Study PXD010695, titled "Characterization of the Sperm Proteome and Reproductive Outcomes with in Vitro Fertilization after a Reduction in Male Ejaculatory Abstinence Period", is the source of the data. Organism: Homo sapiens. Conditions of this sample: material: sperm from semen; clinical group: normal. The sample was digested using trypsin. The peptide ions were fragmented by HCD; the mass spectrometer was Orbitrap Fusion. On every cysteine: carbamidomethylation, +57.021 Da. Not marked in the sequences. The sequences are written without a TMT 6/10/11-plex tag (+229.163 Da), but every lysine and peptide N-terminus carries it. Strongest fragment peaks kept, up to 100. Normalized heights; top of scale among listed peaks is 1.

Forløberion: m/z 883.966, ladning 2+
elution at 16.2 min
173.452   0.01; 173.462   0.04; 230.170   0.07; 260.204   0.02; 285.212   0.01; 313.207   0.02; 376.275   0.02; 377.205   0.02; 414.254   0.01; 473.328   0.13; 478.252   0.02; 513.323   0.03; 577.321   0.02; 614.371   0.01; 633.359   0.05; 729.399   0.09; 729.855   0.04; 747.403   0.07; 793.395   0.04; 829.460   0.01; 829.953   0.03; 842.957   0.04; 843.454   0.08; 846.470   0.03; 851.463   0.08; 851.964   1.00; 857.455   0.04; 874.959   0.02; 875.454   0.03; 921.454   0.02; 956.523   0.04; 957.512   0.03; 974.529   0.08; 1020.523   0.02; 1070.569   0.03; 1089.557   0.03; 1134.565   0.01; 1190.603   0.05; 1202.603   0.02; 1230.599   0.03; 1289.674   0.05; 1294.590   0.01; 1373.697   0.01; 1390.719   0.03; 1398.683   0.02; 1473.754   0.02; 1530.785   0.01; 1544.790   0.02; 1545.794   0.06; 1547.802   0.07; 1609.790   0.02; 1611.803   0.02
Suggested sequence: M[Oxidation]TVTDQVNCPK 99%
Molecular formula: C68[13C]8H129N17[15N]2O24S2
Theoretical neutral mass: 1765.9108 Da
Backbone bonds with an ion: 10 of 10
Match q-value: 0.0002
Neutral mass: 1765.917 Da
Peak annotations: 230.17 -> tag ion, 376.28 -> y1, 377.21 -> b1, 414.25 -> b2-CH4SO, 473.33 -> y2, 478.25 -> b2, 513.32 -> b3-CH4SO, 577.32 -> b3, 614.37 -> b4-CH4SO, 633.36 -> y3, 729.40 -> b5-CH4SO, 747.40 -> y4, 793.40 -> b5, 846.47 -> y5, 851.96 -> precursor-CH4SO^2, 857.46 -> b6-CH4SO, 874.96 -> precursor-H2O^2, 875.45 -> precursor-NH3^2, 921.45 -> b6, 956.52 -> b7-CH4SO, 974.53 -> y6, 1020.52 -> b7, 1070.57 -> b8-CH4SO, 1089.56 -> y7, 1134.57 -> b8, 1190.60 -> y8, 1230.60 -> b9-CH4SO, 1289.67 -> y9, 1294.59 -> b9, 1373.70 -> y10-NH3, 1390.72 -> y10